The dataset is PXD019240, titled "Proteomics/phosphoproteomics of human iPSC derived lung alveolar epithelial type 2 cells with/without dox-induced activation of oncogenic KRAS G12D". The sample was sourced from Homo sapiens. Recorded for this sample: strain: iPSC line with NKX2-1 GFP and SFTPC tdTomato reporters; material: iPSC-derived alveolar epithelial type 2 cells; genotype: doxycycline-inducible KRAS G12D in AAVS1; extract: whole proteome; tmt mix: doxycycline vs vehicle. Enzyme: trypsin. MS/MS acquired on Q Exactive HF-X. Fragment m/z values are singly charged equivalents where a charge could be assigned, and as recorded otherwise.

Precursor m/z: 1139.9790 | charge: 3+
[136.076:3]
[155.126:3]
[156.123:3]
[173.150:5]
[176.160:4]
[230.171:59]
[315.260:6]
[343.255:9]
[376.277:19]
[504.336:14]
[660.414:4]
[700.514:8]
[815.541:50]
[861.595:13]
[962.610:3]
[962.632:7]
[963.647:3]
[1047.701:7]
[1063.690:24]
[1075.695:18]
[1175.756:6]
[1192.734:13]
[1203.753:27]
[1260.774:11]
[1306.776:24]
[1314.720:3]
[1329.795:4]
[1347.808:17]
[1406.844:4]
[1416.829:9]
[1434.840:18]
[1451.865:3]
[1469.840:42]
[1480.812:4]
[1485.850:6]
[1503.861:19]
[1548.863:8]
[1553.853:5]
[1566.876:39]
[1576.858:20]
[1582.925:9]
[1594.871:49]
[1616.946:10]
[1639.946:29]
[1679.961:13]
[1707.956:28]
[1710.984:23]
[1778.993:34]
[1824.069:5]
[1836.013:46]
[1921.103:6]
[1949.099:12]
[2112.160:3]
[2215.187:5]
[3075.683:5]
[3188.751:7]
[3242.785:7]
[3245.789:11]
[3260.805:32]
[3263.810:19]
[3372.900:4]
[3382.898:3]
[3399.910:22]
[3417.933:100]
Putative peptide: [+229.1629]-IK[+229.1629]DFLQGSSC[+57.0215]IAGIYNETTK[+229.1629]QK[+229.1629]
Est. probability: 99%
Error: +0.1 ppm
Bonds covered: 20 of 21
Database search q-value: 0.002
From protein: Desmoplakin (DSP, P15924)
Position in protein: 2250-2271
Residues whose order the peaks leave open: none
What each peak is: Y immonium (136.076) | tag ion (230.171) | a1 (315.260) | b1 (343.255) | y1 (376.277) | y2 (504.336) | b2 (700.514) | b3 (815.541) | y3 (861.595) | b4 (962.610) | a5 (1047.701) | y5 (1063.690) | b5 (1075.695) | a6 (1175.756) | y6 (1192.734) | b6 (1203.753) | b7 (1260.774) | y7 (1306.776) | b8-H2O (1329.795) | b8 (1347.808) | a9 (1406.844) | b9-H2O (1416.829) | b9 (1434.840) | y8 (1469.840) | a10 (1566.876) | b10-H2O (1576.858) | y9 (1582.925) | b10 (1594.871) | y10 (1639.946) | a11 (1679.961) | b11 (1707.956) | y11 (1710.984) | b12 (1778.993) | y12 (1824.069) | b13 (1836.013) | a14 (1921.103) | b14 (1949.099) | b15 (2112.160) | y16 (2215.187) | y21 (3075.683) | prec (3417.933)